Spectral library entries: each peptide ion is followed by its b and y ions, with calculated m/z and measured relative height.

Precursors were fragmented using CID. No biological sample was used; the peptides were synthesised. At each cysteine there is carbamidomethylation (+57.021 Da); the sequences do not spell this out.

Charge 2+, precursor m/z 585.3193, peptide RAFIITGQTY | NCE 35
182.0812|140 y1
283.1288|360 y2
375.2139|60 b3
411.1874|40 y3
444.2585|40 b8(2+)
468.2089|90 y4
488.2980|260 b4
494.7823|1000 b9(2+)
569.2566|480 y5
601.3820|660 b5
682.3406|190 y6
702.4297|320 b6
759.4512|70 b7
795.4247|40 y7
887.5098|540 b8
942.4931|30 y8
988.5574|280 b9

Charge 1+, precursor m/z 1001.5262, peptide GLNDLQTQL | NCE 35
361.2082|20 y3
400.1827|70 b4
489.2667|160 y4
513.2667|220 b5
602.3508|50 y5
641.3253|470 b6
717.3777|20 y6
742.3730|480 b7
831.4207|70 y7
870.4316|1000 b8

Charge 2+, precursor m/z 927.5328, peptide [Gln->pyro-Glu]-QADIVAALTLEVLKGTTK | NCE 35
298.1034|10 b3
349.2082|60 y3
406.2296|130 y4
411.1874|470 b4
510.2558|990 b5
534.3246|200 y5
545.3293|10 y10(2+)
581.2930|1000 b6
637.3900|360 y12(2+)
647.4086|190 y6
652.3301|630 b7
672.9085|260 y13(2+)
722.4427|290 y14(2+)
724.9216|20 b14(2+)
746.4771|320 y7
765.4141|330 b8
778.9847|330 y15(2+)
836.4982|30 y16(2+)
854.4800|20 b17(2+)
866.4618|110 b9
875.5197|430 y8
979.5459|60 b10
988.6037|420 y9
1089.6514|930 y10
1108.5885|160 b11
1202.7355|840 y11
1207.6569|80 b12
1273.7726|550 y12
1320.7410|50 b13
1344.8097|730 y13
1443.8781|130 y14
1505.8574|30 b15
1606.9050|60 b16
1707.9528|20 b17

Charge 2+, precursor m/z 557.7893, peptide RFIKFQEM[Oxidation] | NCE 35
166.0532|144 y1
295.0958|233 y2
304.1768|122 b2
346.7158|33 b5(2+)
406.2046|222 y6(2+)
410.7451|89 b6(2+)
417.2609|978 b3
423.1544|122 y3
475.2664|755 b7(2+)
479.7388|11 y7(2+)
545.3558|1000 b4
570.2228|167 y4
692.4243|622 b5
698.3178|289 y5
811.4019|89 y6
820.4828|900 b6
949.5254|411 b7
958.4703|100 y7

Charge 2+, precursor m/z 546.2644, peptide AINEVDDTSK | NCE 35
185.1284|160 b2
234.1448|20 y2
299.1714|80 b3
335.1925|40 y3
397.1823|10 y7(2+)
428.2140|160 b4
450.2195|70 y4
454.2038|430 y8(2+)
510.7458|70 y9(2+)
527.2824|170 b5
565.2464|360 y5
642.3093|50 b6
664.3148|400 y6
757.3363|30 b7
793.3574|210 y7
858.3840|20 b8
907.4003|1000 y8
945.4160|20 b9

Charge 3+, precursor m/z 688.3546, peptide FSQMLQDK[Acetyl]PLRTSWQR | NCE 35
235.1077|30 b2
288.6481|10 y4(2+)
339.1719|20 y5(2+)
363.1663|90 b3
417.2225|50 y6(2+)
473.7645|20 y7(2+)
489.2568|50 y3
494.2068|80 b4
510.7446|20 b8(2+)
522.2909|320 y8(2+)
559.2710|60 b9(2+)
576.2889|50 y4
607.2908|460 b5
615.8130|50 b10(2+)
664.8571|680 y10(2+)
677.3365|210 y5
728.8864|860 y11(2+)
735.3494|70 b6
744.3874|30 b12(2+)
785.4285|850 y12(2+)
787.9034|80 b13(2+)
833.4377|60 y6
850.9487|1000 y13(2+)
880.9431|40 b14(2+)
914.9780|560 y14(2+)
944.9724|70 b15(2+)
946.5217|30 y7
958.4940|270 y15(2+)
1020.4819|80 b8
1043.5745|20 y8
1230.6188|20 b10

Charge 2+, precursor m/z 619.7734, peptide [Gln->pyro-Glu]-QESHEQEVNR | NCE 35
175.1190|10 y1
289.1619|180 y2
388.2303|350 y3
456.2201|430 y7(2+)
465.1729|430 b4
499.7361|560 y8(2+)
517.2729|490 y4
594.2155|670 b5
645.3315|810 y5
722.2740|350 b6
774.3741|1000 y6
851.3166|360 b7
911.4330|20 y7
950.3850|220 b8
1064.4280|130 b9

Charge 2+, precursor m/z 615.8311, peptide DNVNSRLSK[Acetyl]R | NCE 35
230.0771|30 b2
329.1456|10 b3
345.2245|20 y2
394.7405|10 y6(2+)
432.2565|30 y3
443.1885|10 b4
501.2962|50 y8(2+)
545.3406|50 y4
558.3176|1000 y9(2+)
686.3217|20 b6
799.4057|20 b7
886.4377|40 b8
1056.5432|50 b9

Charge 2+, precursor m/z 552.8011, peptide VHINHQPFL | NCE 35
237.1346|110 b2
279.1703|30 y2
350.2187|50 b3
365.1932|50 b6(2+)
376.2231|220 y3
413.7196|60 b7(2+)
434.7374|10 y7(2+)
464.2616|30 b4
487.2538|1000 b8(2+)
503.2669|110 y8(2+)
504.2816|30 y4
601.3205|50 b5
641.3406|20 y5
729.3791|310 b6
755.3835|50 y6
868.4676|140 y7

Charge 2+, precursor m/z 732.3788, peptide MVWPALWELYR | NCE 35
231.1162|30 b2
338.1823|30 y2
417.1955|130 b3
451.2664|20 y3
514.2482|20 b4
524.2847|60 y8(2+)
580.3090|50 y4
585.2853|30 b5
617.3244|1000 y9(2+)
666.8586|30 y10(2+)
698.3694|80 b6
766.3882|100 y5
879.4723|30 y6
884.4487|30 b7
950.5094|30 y7
1013.4913|10 b8
1047.5621|680 y8
1126.5754|30 b9
1233.6415|120 y9
1289.6387|10 b10

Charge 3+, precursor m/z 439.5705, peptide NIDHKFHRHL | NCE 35
132.1019|20 y1
228.1343|80 b2
269.1608|20 y2
281.6641|30 y4(2+)
343.1612|40 b3
355.1983|50 y5(2+)
378.1954|20 b6(2+)
419.2458|110 y6(2+)
425.2619|130 y3
480.2201|40 b4
487.7752|340 y7(2+)
524.7754|30 b8(2+)
545.2887|1000 y8(2+)
562.3209|30 y4
593.3049|220 b9(2+)
601.8307|110 y9(2+)
608.3151|90 b5
709.3893|30 y5

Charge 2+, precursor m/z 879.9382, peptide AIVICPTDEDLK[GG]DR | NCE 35
284.1969|110 b3
290.1459|20 y2
397.2809|90 b4
532.2838|60 y3
553.2596|10 y8(2+)
557.3116|140 b5
601.7860|150 y9(2+)
645.3679|80 y4
681.8013|270 y10(2+)
738.3434|310 y11(2+)
755.4120|30 b7
760.3948|50 y5
787.8776|190 y12(2+)
844.4196|30 y13(2+)
870.4390|20 b8
889.4374|80 y6
999.4816|20 b9
1004.4644|50 y7
1105.5120|40 y8
1114.5085|30 b10
1202.5648|1000 y9
1227.5925|20 b11
1362.5955|410 y10
1469.7305|20 b12
1475.6794|70 y11
1584.7574|30 b13

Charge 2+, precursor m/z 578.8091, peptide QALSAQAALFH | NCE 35
200.1030|160 b2
303.1452|440 y2
313.1870|260 b3
343.6847|30 y6(2+)
400.2191|90 b4
416.2292|900 y3
422.7192|130 y8(2+)
471.2562|120 b5
479.2613|270 y9(2+)
487.2664|690 y4
514.7798|20 y10(2+)
558.3035|1000 y5
599.3148|40 b6
670.3519|110 b7
686.3621|910 y6
741.3890|180 b8
757.3992|730 y7
844.4312|930 y8
854.4730|100 b9
957.5153|550 y9
1001.5414|90 b10
1028.5524|20 y10